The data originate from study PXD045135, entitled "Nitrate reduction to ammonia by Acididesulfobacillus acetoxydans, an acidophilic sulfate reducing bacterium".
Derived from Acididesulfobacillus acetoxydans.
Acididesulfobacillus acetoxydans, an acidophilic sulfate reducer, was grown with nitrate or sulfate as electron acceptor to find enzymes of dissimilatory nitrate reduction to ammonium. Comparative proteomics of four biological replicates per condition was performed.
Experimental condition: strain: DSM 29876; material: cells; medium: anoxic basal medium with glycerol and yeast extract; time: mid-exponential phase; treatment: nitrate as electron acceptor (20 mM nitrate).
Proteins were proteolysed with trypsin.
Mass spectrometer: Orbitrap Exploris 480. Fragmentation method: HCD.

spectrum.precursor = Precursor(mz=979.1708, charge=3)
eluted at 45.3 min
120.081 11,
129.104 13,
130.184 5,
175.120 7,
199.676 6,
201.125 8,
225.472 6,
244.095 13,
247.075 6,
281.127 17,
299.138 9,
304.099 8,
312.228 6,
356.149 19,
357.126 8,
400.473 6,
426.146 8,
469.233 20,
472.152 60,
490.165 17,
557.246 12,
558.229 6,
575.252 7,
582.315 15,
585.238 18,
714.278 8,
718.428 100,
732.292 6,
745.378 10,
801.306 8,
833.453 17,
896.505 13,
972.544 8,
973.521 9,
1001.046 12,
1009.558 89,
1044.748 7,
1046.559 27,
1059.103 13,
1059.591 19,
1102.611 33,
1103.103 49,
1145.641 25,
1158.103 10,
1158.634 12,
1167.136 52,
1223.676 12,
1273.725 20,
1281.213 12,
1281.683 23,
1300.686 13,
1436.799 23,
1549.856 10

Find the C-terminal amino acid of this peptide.
The residue is arginine (R).

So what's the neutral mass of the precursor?
2934.491 Da = 3 × (m/z − 1.00728).

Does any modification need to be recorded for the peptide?
The answer is no.

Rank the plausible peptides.
#1 EGGMDIESVPEELIYKVNVDPIYGLR | 99%

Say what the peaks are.
| m/z | ion |
|---|---|
| 175.120 | y1+ |
| 718.428 | y6+ |
| 833.453 | y7+ |
| 1046.559 | y9+ |
| 1145.641 | y10+ |
| 1273.725 | y11+ |
| 1436.799 | y12+ |
| 1549.856 | y13+ |
| 896.505 | y15++ |
| 1009.558 | y17++ |
| 1059.103 | y18++ |
| 1102.611 | y19++ |
| 1167.136 | y20++ |
| 1223.676 | y21++ |
| 244.095 | b3+ |
| 490.165 | b5+ |
| 732.292 | b7+ |
| 1001.046 | y17-NH3++ |
| 1158.634 | y20-NH3++ |
| 357.126 | b4-H2O+ |
| 472.152 | b5-H2O+ |
| 585.238 | b6-H2O+ |
| 714.278 | b7-H2O+ |
| 801.306 | b8-H2O+ |
| 247.075 | MD internal |
| 304.099 | GMD internal |
| 356.149 | PEE internal |
| 469.233 | PEEL internal |
| 582.315 | PEELI internal |
| 745.378 | PEELIY internal |

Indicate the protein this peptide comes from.
Succinate-CoA ligase (ADP-forming) (DEACI_2821, A0A8S0X6C8), residues 123 to 148.

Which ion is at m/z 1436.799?
The identity of the m/z 1436.799 peak is y12+: the last 12 residues (YKVNVDPIYGLR), charge 1+.

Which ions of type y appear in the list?
y1, y6, y7, y9, y10, y11, y12, y13, y15, y17, y18, y19, y20 and y21.

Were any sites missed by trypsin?
The count is 1, after K16.